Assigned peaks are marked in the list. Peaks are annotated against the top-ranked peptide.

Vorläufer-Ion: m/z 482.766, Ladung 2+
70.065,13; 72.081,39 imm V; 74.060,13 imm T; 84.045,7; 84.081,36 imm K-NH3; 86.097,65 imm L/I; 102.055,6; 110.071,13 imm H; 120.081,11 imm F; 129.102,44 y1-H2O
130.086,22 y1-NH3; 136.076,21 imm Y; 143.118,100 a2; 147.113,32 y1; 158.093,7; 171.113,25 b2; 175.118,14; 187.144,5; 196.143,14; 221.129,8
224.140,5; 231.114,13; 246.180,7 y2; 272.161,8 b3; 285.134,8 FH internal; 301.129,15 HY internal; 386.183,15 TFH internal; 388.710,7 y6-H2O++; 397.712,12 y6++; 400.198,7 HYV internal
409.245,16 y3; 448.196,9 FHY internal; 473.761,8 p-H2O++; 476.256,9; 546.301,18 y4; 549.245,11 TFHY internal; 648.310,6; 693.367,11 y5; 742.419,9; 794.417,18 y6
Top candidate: GLTFHYVK
Reliability: firm
Chemical formula: C47H69N11O11 | Calculated monoisotopic mass: 963.5178 Da | Matched intensity: 83% | Bonds covered: 6 of 7 | Stretches of unproven order: G1-L2

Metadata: Sample species: Maribacter sp. MAR_2009_72. Sample conditions: strain: MAR_2009_72 (DSM 29384); material: cells; medium: HaHa_100V with 0.3 g/L casamino acids; treatment: galactose; dose: 2 g/L; time: harvest at OD600 0.25. Cleaved with trypsin. Spectra were recorded on Q Exactive HF using HCD fragmentation.